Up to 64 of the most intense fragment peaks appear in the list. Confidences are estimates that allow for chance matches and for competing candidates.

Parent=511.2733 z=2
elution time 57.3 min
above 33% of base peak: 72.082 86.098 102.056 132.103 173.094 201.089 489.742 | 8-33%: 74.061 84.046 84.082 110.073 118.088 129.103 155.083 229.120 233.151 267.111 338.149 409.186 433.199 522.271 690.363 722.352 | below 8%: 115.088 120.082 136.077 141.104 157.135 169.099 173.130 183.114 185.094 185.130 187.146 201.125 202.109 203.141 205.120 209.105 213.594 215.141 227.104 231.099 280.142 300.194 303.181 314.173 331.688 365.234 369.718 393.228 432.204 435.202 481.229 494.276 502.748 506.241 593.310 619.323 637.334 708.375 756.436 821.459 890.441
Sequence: AELAAHEPAI
Conf.: 99%
PTMs: none | Mass error: +7.9 ppm | Share of listed intensity explained: 52% | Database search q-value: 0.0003 | Protein: Spectrin alpha chain, non-erythrocytic 1 (SPTAN1, Q13813) | Measured neutral mass: 1020.532 Da | Order taken from the database: A1-E2, A5-H6
Fragment annotation: 84.046 = imm. E-H2O; 86.098 = imm. L/I; 102.056 = imm. E; 110.073 = imm. H; 132.103 = y1; 173.094 = a2; 185.130 = y2-H2O; 201.089 = b2; 203.141 = y2; 280.142 = int AAH; 300.194 = y3; 314.173 = b3; 338.149 = int AHE; 393.228 = int LAAH; 409.186 = int AAHE; 435.202 = int AHEP; 593.310 = b6; 619.323 = y6-H2O; 637.334 = y6; 690.363 = y7-H2O; 708.375 = y7; 722.352 = b7; 821.459 = y8; 890.441 = b9

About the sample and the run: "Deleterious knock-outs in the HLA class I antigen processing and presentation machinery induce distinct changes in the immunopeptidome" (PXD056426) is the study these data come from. Sample from Homo sapiens. The study examines how knocking out single genes of the HLA class I antigen processing and presentation machinery (B2M, TAP1, TAP2, TAPBP, IRF2, PDIA3, ERAP1, GANAB, SPPL3, CANX, CALR) in isogenic HAP1 cells changes the presented immunopeptidome compared with wild type cells. Three biological replicates per clone were immunoprecipitated for HLA-I peptides and measured by DDA and DIA, alongside shotgun proteomics. Sample conditions: strain: HAP1; material: cultured cells; extract: HLA class I immunopeptides (W6/32 immunoprecipitation). Undigested sample; no protease applied. Peptides were fragmented with HCD and the spectra were recorded on Q Exactive HF.